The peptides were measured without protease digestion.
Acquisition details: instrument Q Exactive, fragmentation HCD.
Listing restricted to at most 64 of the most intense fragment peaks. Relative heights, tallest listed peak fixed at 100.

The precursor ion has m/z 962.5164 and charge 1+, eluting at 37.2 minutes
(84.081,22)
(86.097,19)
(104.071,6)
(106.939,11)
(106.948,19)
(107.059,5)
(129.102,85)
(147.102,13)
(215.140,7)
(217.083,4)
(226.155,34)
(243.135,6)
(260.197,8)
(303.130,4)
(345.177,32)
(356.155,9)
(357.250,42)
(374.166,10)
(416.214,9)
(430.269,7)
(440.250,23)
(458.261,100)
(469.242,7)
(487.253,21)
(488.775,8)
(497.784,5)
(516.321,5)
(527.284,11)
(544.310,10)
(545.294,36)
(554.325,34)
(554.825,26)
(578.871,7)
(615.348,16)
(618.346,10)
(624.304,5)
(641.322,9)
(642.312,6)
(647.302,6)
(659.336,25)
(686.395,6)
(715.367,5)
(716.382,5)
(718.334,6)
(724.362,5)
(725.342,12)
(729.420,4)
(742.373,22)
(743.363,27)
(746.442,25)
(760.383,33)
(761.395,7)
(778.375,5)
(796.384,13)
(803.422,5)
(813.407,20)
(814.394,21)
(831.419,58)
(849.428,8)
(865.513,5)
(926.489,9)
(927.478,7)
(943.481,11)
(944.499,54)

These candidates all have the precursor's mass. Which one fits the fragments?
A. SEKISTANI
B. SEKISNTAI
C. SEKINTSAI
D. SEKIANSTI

Answer: B, SEKISNTAI.

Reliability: 99%
Marked peaks:
* 618.35 = y6
* 746.44 = y7
* 217.08 = b2
* 345.18 = b3
* 458.26 = b4
* 545.29 = b5
* 659.34 = b6
* 760.38 = b7
* 831.42 = b8
* 487.25 = y5-H2O
* 729.42 = y7-NH3
* 440.25 = b4-H2O
* 527.28 = b5-H2O
* 641.32 = b6-H2O
* 642.31 = b6-NH3
* 742.37 = b7-H2O
* 743.36 = b7-NH3
* 813.41 = b8-H2O
* 814.39 = b8-NH3
* 430.27 = a4
* 803.42 = a8
* 944.50 = parent-H2O
* 303.13 = SNT internal
* 374.17 = SNTA internal
* 416.21 = ISNT internal
* 84.08 = immonium K-NH3
* 86.10 = immonium L/I